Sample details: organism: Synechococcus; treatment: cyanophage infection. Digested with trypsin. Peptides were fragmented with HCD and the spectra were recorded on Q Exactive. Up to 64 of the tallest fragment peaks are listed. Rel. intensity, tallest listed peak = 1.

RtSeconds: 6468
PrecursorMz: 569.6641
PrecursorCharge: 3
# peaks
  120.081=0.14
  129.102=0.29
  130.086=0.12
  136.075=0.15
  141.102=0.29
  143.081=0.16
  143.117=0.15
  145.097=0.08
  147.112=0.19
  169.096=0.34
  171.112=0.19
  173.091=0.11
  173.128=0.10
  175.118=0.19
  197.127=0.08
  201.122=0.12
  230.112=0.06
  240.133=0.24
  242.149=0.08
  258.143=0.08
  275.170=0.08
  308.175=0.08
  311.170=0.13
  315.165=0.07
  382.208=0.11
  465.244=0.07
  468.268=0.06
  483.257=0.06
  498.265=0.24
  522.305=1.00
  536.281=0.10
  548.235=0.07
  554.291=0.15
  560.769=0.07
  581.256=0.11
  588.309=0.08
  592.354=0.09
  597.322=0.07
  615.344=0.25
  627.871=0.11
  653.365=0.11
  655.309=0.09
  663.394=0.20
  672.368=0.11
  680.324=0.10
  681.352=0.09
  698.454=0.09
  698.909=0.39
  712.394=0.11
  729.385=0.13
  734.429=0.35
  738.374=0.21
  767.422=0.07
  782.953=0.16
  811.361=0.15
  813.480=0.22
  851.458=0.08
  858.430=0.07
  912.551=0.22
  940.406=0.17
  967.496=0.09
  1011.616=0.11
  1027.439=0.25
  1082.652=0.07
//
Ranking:
- AAPAAAATAVVDKPVVQK (high)
Intensity explained: 46% | Cleavages seen: 13 of 17 | Residues whose order the peaks leave open: K13-V16
Peak identities: 129.102 y1-H2O | 130.086 y1-NH3 | 143.081 b2 | 147.112 y1 | 240.133 b3 | 258.143 y2-NH3 | 275.170 y2 | 311.170 b4 | 315.165 internal-AAAT | 382.208 b5 | 483.257 internal-PAAAAT | 522.305 y16^3+ | 592.354 y11^2+ | 627.871 y12^2+ | 663.394 y13^2+ | 698.454 y6 | 698.909 y14^2+ | 734.429 y15^2+ | 782.953 y16^2+ | 813.480 y7 | 912.551 y8 | 1011.616 y9 | 1082.652 y10